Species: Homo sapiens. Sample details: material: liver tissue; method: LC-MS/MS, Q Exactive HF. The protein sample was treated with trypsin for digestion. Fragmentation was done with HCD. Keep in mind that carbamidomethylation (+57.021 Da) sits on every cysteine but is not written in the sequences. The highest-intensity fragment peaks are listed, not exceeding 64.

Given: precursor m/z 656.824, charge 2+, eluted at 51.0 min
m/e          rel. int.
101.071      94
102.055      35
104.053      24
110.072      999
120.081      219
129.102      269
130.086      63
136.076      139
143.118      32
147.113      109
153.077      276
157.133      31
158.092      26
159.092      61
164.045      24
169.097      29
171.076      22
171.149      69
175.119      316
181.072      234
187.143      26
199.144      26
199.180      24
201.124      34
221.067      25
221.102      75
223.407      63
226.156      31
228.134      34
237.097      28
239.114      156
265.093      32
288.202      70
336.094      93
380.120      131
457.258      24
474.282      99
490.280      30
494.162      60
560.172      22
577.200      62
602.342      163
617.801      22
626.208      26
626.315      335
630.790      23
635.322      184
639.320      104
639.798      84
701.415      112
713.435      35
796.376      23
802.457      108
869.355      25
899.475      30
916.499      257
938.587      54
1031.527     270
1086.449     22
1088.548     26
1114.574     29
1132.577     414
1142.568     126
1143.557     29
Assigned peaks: [(175.119, "y1 +R"), (288.202, "y2 +L"), (474.282, "y3 +W"), (602.342, "y4 +Q"), (701.415, "y5 +V"), (802.457, "y6 +T"), (916.499, "y7 +N"), (1031.527, "y8 +D"), (1132.577, "y9 +T"), (181.072, "b1 +(+43.01)-H"), (158.092, "y1-17"), (457.258, "y3-17"), (899.475, "y7-17"), (1114.574, "y9-18"), (494.162, "b4-17"), (153.077, "a1"), (201.124, "int. TV"), (228.134, "int. VQ"), (101.071, "imm(Q)"), (110.072, "imm(H)"), (159.092, "imm(W)")]
Plausible peptides:
  (+43.01)-HTDNTVQWLR (99%)
PTMs: carbamylation on the N-terminus
Intensity explained: 55%
Neutral mass: 1311.633 Da
Order not shown by the fragments: none